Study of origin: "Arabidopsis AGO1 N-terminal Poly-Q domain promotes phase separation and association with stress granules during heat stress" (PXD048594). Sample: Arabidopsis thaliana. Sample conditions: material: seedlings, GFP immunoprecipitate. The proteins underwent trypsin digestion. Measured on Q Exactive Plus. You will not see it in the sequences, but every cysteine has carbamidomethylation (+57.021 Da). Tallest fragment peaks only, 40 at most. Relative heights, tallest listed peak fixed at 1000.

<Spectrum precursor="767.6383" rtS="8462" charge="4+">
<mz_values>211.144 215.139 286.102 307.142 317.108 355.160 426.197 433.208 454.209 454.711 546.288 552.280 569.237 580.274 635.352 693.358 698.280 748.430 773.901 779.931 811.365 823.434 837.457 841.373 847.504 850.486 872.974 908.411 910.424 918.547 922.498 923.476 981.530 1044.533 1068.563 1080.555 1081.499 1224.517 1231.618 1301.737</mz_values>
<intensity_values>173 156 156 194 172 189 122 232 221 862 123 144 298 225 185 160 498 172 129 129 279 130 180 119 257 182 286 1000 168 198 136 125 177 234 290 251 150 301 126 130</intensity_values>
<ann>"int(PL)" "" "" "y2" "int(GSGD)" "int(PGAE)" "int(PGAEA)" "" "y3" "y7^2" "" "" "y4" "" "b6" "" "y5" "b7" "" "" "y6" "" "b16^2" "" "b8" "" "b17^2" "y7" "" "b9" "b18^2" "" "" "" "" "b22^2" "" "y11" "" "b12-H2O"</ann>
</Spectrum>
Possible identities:
1. VVDLAHLVASKWPGAEAVGSGDPLEDFCK: 90%
Mods: only the fixed ones | Molecular formula: C137H211N35O43S | Backbone bonds with an ion: 13 of 28 | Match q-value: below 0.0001 | Order not shown by the fragments: V1-H6, S10-E16, G19-D22, C28-K29